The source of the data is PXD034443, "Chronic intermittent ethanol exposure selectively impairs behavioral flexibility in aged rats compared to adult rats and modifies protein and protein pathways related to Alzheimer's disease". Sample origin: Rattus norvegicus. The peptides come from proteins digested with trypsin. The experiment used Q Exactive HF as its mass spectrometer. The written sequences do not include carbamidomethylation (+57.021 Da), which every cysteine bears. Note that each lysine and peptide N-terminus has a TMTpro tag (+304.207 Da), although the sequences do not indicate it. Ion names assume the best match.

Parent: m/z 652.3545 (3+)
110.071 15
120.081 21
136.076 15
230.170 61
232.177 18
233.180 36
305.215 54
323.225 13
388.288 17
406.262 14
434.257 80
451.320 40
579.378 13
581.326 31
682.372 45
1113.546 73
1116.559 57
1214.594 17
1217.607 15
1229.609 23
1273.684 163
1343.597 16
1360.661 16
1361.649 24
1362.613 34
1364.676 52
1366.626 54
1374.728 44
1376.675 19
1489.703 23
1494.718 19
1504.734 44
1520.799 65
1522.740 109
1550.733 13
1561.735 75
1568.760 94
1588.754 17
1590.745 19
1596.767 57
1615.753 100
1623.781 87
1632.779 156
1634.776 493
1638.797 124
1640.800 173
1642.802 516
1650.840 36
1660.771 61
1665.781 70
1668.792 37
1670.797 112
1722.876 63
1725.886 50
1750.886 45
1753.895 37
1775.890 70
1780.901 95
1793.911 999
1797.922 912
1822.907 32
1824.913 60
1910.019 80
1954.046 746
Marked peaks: none
ID: no confident match
Precursor neutral mass: 1954.042 Da